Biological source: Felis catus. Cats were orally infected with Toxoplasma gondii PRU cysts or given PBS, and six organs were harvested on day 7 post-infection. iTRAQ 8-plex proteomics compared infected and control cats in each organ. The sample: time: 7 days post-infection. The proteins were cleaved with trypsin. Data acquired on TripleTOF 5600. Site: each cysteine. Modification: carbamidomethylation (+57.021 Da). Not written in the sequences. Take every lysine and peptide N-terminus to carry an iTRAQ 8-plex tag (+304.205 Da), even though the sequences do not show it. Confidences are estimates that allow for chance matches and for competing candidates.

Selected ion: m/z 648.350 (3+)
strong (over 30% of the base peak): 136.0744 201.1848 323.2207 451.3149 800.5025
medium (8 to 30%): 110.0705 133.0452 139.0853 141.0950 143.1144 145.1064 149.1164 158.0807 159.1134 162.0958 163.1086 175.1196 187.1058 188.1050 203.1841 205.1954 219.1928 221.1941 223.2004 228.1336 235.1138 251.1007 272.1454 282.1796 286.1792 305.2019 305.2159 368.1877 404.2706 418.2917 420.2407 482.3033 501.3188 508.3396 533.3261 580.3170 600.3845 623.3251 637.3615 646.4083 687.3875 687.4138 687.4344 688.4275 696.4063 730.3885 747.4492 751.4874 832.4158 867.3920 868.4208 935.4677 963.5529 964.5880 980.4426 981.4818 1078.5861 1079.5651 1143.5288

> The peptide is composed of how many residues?
Number of residues: 14.

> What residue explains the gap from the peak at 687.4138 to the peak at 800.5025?
The match is leucine or isoleucine (L/I): gap 113.0887, residue mass 113.0841.

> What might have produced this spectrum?
LSCAEDYLSVVLNR (confidence 0.90)

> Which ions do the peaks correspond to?
136.0744: immonium Y | 175.1196: y1 | 418.2917: b1 | 501.3188: y4 | 600.3845: y5 | 637.3615: a3 | 687.4138: y6 | 800.5025: y7 | 963.5529: y8 | 1078.5861: y9 | 1143.5288: b7